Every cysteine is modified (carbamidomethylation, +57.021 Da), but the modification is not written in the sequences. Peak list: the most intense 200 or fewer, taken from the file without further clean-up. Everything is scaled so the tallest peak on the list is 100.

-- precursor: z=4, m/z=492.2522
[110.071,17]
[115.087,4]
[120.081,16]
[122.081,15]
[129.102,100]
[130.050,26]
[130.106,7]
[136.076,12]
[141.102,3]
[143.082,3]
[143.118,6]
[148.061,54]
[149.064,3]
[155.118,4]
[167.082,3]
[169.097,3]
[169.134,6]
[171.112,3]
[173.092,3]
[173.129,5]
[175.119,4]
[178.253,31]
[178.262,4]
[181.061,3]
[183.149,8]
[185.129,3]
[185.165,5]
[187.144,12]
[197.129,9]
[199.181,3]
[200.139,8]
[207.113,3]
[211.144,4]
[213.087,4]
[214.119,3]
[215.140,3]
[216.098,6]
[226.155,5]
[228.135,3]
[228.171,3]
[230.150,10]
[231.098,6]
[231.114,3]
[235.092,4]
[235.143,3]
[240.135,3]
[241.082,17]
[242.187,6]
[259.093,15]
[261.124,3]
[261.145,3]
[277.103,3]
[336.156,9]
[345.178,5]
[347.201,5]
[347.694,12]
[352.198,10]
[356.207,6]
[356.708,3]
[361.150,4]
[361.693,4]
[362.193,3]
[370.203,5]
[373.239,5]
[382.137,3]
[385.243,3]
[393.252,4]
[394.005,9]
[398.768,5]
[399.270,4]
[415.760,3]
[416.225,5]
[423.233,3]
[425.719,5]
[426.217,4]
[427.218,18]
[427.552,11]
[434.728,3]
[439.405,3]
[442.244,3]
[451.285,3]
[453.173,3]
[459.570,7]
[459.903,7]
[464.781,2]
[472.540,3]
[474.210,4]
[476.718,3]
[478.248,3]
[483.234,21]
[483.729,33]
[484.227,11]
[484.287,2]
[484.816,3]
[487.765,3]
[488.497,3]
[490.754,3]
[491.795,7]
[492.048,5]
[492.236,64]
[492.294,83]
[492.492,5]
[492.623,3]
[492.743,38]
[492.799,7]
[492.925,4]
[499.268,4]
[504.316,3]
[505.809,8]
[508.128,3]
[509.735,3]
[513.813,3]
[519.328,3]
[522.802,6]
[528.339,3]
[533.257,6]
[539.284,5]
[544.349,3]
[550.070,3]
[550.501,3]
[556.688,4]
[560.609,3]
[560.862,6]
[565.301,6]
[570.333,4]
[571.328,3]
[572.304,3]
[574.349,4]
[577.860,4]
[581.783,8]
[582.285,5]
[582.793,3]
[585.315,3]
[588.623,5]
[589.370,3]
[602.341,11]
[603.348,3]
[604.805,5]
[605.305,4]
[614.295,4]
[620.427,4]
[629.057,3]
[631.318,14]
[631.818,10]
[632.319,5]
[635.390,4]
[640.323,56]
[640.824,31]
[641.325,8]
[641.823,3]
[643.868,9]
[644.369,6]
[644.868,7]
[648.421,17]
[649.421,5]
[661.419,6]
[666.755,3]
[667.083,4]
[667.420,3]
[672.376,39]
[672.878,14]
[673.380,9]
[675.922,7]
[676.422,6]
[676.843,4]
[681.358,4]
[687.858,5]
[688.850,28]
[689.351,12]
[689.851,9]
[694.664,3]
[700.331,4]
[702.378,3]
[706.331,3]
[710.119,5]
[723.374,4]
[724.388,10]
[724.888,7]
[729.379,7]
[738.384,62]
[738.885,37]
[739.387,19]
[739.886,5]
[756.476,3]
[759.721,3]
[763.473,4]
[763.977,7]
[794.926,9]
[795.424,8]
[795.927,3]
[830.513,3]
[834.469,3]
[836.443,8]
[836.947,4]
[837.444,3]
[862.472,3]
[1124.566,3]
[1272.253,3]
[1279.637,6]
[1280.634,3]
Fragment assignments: y1 +E (148.06), y2 +E (277.10), b2 +TL (215.14), b3 +H (352.20), b4 +F (499.27), b5 +D (614.30), b9^2 (539.28), b10^2 +M (604.81), b11 +A (1279.64), b11^2 (640.32), b11^3 (427.22), b12^2 +P (688.85), b12^3 (459.57), b13^2 +V (738.38), b14^2 +I (794.93), y1-H2O (130.05), y2-H2O (259.09), b2-H2O (197.13), b11-H2O^2 (631.32), b13-H2O^2 (729.38), b15-H2O^2 (836.44), a2 (187.14), immonium H (110.07), immonium F (120.08), y1 M+1 (149.06), b11^3 M+1 (427.55), b12^3 M+1 (459.90), b10^2 M+1 (605.31), b11-H2O^2 M+1 (631.82), b11-H2O^2 M+2 (632.32), b11^2 M+1 (640.82), b11^2 M+2 (641.33), b11^2 M+3 (641.82), b12^2 M+1 (689.35), b12^2 M+2 (689.85), b13^2 M+1 (738.89), b13^2 M+2 (739.39), b13^2 M+3 (739.89), b14^2 M+1 (795.42), b14^2 M+2 (795.93), b15-H2O^2 M+1 (836.95), b15-H2O^2 M+2 (837.44), b11 M+1 (1280.63)
Best match: TLHFDHAVRMAPVITEE, 99%
Modified residues: none; Molecular formula: C87H136N24O26S; Calculated monoisotopic mass: 1964.9778 Da; Precursor mass error: +0.9 ppm; Cleavages seen: 12 of 16; Protein: U3 small nucleolar ribonucleoprotein protein MPP10 (MPHOSPH10, O00566); Taxon: Homo sapiens; Neutral mass: 1964.980 Da

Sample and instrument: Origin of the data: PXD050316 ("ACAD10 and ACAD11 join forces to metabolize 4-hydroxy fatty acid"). Taxon: Homo sapiens. The study examines how ACAD10 and ACAD11 metabolize 4-hydroxy fatty acids and how ACAD10 is internally cleaved during maturation. This dataset contains proteomic analysis of HA-tagged ACAD10 pulled down from HepG2 cells, used to map the internal cleavage site of ACAD10 by searching with trypsin or GluC (semi-specific) digestion settings. Conditions of this sample: material: cell lysate affinity pull-down; extract: anti-HA pull-down. Digestion of the proteins employed Glu-C. Instrument: Orbitrap Fusion Lumos; fragmentation: HCD.